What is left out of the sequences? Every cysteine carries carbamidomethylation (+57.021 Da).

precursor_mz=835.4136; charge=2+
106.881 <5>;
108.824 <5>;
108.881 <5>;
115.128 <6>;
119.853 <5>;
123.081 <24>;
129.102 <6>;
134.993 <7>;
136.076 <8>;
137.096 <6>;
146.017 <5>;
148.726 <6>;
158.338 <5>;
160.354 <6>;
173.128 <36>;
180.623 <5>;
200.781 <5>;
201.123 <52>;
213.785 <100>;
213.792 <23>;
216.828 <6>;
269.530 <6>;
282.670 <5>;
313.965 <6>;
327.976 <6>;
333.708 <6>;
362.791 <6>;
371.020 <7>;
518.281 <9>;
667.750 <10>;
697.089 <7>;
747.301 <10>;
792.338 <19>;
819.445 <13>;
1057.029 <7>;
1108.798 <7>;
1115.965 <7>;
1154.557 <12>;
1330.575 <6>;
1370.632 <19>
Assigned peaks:
- y1-H2O, 129.102
- Imm-Y, 136.076
- a2, 173.128
- b2, 201.123
- y4, 518.281
- y7, 819.445
- y10, 1154.557
- y12, 1370.632
ID: SLVDTGDYSLTELEK (90%)
Calculated mass: 1668.8094 Da; Precursor error: +1.9 ppm; Intensity explained: 31%; Bonds covered: 5 of 14; Species: Synechocystis sp.; Measured neutral mass: 1668.813 Da; Order taken from the database: S1-L2, D4-T5, G6-Y8, S9-T11, E12-K15

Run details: The sample was taken from Synechocystis sp. PCC 6803. Sample conditions: strain: PCC 6803; material: cells; genotype: wild type with plasmid pVZ322S expressing Chr1_116115-3xFLAG; treatment: bait: Chr1_116115-3xFLAG; time: 24 h after rhamnose induction; medium: CD medium (high-density cultivation); extract: anti-FLAG co-immunoprecipitation eluate. Cleaved with trypsin. Mass spectrometer: Q Exactive HF. Fragment peaks have been charge-reduced to 1+ wherever their charge could be determined.